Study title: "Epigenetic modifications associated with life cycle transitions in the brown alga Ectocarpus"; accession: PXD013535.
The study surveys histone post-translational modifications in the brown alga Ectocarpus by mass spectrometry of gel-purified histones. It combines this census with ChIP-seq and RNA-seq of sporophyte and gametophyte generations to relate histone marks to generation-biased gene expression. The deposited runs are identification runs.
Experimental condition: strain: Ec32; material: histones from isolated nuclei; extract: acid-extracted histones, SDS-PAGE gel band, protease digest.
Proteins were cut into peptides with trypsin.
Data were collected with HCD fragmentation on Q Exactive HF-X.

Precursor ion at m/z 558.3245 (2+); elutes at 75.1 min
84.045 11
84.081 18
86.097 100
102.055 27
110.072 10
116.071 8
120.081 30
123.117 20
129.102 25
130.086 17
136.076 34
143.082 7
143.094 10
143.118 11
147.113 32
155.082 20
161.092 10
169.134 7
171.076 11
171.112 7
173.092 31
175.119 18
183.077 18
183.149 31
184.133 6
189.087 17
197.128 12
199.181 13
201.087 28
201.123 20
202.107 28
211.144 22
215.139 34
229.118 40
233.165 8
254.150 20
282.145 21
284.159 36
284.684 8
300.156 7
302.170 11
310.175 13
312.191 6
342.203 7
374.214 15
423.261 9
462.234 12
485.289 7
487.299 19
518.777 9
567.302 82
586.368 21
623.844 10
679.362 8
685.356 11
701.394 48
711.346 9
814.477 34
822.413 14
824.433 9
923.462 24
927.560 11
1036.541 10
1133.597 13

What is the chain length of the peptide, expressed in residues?
Length: 10 residues.

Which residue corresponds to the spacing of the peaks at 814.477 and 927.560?
Taking the difference yields 113.083, in agreement with leucine or isoleucine (L/I), residue mass 113.084.

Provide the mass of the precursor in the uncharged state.
It comes to 1114.634 Da, via (m/z − 1.00728) × 2.

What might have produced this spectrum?
STLLDVLAQR (99%)

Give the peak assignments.
84.05 = imm. Q-NH3 | 86.10 = imm. L/I | 161.09 = a2+ | 171.08 = b2-H2O+ | 175.12 = y1+ | 189.09 = b2+ | 284.16 = b3-H2O+ | 302.17 = b3+ | 342.20 = LLD internal | 374.21 = y3+ | 487.30 = y4+ | 586.37 = y5+ | 701.39 = y6+ | 814.48 = y7+ | 927.56 = y8+
Another precursor seems to contribute: EAVELPLTHFDLYK [z=3] - 147.11 = y1+ | 201.09 = b2+ | 300.16 = b3+ | 310.18 = y2+ | 423.26 = y3+ | 685.36 = y5+ | 822.41 = y6+ | 923.46 = y7+ | 1036.54 = y8+ | 1133.60 = y9+